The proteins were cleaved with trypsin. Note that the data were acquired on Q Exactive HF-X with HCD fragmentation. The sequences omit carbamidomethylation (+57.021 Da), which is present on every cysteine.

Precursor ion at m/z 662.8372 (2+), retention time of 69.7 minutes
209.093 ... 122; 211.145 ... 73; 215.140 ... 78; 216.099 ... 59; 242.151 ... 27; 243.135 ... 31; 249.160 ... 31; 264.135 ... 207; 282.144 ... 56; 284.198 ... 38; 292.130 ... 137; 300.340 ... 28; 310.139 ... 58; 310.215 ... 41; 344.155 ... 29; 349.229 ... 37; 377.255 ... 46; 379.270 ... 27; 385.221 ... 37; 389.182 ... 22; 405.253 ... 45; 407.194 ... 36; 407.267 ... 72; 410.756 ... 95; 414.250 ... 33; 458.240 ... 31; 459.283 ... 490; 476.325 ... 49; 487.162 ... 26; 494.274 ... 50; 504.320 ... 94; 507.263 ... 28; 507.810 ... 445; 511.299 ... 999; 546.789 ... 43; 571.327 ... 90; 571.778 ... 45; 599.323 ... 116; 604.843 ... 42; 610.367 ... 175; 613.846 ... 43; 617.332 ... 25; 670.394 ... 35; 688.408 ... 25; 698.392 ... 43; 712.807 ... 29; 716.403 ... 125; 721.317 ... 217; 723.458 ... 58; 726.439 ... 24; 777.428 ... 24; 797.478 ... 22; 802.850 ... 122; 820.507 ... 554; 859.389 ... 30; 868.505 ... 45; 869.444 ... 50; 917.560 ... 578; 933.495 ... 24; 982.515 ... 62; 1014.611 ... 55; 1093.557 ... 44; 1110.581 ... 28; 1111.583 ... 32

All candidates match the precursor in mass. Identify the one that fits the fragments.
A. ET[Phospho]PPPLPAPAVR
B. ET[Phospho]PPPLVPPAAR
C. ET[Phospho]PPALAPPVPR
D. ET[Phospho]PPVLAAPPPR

Candidate B: ET[Phospho]PPPLVPPAAR. Matched ions (b and y): 8 for A, 10 for B, 6 for C and 7 for D.

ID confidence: 0.99
Annotated peaks:
211.145	int. PL
310.139	b3-H3PO4
310.215	int. PLV
405.253	int. PPPL
407.194	b4-H3PO4
407.267	int. PPLV
410.756	y8++
414.250	y4
459.283	y9++
487.162	b4-H2O
494.274	y5-NH3
504.320	int. PPPLV
507.810	y10++
511.299	y5
610.367	y6
613.846	precursor-H3PO4++
617.332	b6-H3PO4
716.403	b7-H3PO4
723.458	y7
820.507	y8
917.560	y9
1014.611	y10